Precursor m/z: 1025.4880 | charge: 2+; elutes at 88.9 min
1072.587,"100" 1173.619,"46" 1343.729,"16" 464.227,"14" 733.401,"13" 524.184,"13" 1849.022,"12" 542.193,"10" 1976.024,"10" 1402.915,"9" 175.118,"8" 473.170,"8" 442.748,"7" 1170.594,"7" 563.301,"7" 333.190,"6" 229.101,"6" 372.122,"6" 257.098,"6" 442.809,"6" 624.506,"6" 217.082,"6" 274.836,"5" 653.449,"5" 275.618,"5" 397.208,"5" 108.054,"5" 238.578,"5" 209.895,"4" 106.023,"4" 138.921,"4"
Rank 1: C[Pyro-carbamidomethyl]IDTSM[Oxidation]GLTPLEGLVMGTR
Match probability: 75%
Next best: anything else (25%)
Precursor neutral mass: 2048.961 Da
Assigned peaks:
175.12: y1
333.19: y3
464.23: y4
563.30: y5
733.40: y7
1072.59: y10
1173.62: y11
1343.73: y13
257.10: b2
372.12: b3
473.17: b4
542.19: b5-H2O
229.10: a2
217.08: DT internal
397.21: PLEG internal

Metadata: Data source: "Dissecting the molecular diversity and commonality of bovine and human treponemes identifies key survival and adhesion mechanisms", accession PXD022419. The sample: material: cell pellet. Cleaved with trypsin. Measured on Q Exactive.